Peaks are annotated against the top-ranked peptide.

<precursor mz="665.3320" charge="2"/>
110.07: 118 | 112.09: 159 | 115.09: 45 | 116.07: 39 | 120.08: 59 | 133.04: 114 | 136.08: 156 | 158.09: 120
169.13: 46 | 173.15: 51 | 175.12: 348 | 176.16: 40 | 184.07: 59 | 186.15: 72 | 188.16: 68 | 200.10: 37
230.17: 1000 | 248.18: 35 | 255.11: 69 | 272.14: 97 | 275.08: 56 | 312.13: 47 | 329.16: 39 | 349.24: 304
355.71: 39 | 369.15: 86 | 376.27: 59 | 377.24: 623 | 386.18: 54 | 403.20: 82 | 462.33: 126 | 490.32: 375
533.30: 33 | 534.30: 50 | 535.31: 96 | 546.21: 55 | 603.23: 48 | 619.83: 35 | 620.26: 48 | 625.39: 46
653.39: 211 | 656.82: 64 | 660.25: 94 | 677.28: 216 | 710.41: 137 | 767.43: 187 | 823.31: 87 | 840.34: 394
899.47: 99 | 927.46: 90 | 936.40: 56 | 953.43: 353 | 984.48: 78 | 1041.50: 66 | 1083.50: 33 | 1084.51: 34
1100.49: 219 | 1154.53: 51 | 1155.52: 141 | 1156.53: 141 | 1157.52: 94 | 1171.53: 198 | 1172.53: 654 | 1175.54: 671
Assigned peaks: whole tag 230.17 | b1 377.24 | y8 840.34 | b2 490.32 | y9 953.43 | y1 175.12 | a1 349.24 | y7 677.28 | b3 653.39 | b5 767.43 | imm. R-NH3 112.09 | imm. Y 136.08 | b4 710.41 | a2 462.33 | y1-NH3 158.09 | imm. C(cam) 133.04 | a6 899.47 | y2-NH3 272.14 | y7-NH3 660.25 | b6 927.46 | y8-NH3 823.31 | y4 403.20 | b7 984.48 | b8 1041.50 | p-NH3(2+) 656.82 | imm. F 120.08 | int. GGC(+57.02) 275.08 | y9-NH3 936.40 | y5-NH3 546.21 | y4-NH3 386.18 | y6-NH3 603.23 | y6 620.26 | a3 625.39 | y3-NH3 329.16
First choice: (+229.16)-FIYGGC(+57.02)GGNR 99%
Mods: a TMT 6/10/11-plex tag on the N-terminus and carbamidomethylation on C6
Molecular formula: C55[13C]4H89N16[15N]O16S
Monoisotopic mass: 1328.6498 Da
Share of listed intensity explained: 64%
Bonds covered: 9 of 9
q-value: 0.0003
Protein match: Amyloid beta precursor like protein 2 (APLP2, Q06481)
Protein positions: 338-347
Neutral mass: 1328.649 Da
Stretches of unproven order: none

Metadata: The origin of the sample is Homo sapiens. The sample: material: vitreous humor. For digestion, trypsin was used. Mass spectrometer Orbitrap Exploris 480, fragmentation HCD.